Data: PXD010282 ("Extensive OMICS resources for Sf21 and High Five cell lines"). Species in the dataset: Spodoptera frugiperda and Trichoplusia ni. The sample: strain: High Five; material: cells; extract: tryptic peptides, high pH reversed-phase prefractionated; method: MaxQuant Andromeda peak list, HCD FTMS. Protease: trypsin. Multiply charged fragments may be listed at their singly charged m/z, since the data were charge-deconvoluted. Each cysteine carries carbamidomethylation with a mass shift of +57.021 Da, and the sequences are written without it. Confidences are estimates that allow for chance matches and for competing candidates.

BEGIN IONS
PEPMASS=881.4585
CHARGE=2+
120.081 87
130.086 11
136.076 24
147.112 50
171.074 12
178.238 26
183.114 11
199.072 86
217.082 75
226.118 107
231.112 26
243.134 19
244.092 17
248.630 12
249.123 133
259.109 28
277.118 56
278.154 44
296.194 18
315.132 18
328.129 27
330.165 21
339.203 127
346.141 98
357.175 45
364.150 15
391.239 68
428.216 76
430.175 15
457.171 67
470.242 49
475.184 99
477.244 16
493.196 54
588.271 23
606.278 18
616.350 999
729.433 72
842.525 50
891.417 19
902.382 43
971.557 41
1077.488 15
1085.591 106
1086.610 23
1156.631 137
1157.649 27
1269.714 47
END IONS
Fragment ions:
y1+ +K 147.112
y2+ +M 278.154
y3+ +L 391.239
y5+ +PQ 616.350
y6+ +I 729.433
y7+ +L 842.525
y8+ +E 971.557
y9+ +N 1085.591
y10+ +A 1156.631
y11+ +I 1269.714
b2+ +EF 277.118
b3+ +S 364.150
b4+ +E 493.196
b5+ +I 606.278
y1-NH3+ 130.086
b2-H2O+ 259.109
b3-H2O+ 346.141
b4-H2O+ 475.184
b5-H2O+ 588.271
b8-H2O+ 902.382
a2+ 249.123
internal SE-H2O 199.072
internal SE 217.082
internal PQ 226.118
internal EI 243.134
internal NE 244.092
internal ANE 315.132
internal SEI 330.165
internal IPQ 339.203
internal NEL 357.175
internal EIAN 428.216
internal PQLM 470.242
F immonium 120.081
Peptide: EFSEIANELIPQLMK [0.99]
Monoisotopic mass: 1760.9019 Da
Precursor error: +0.3 ppm
Share of listed intensity explained: 90%
Cleavages seen: 12 of 14
Observed mass: 1760.902 Da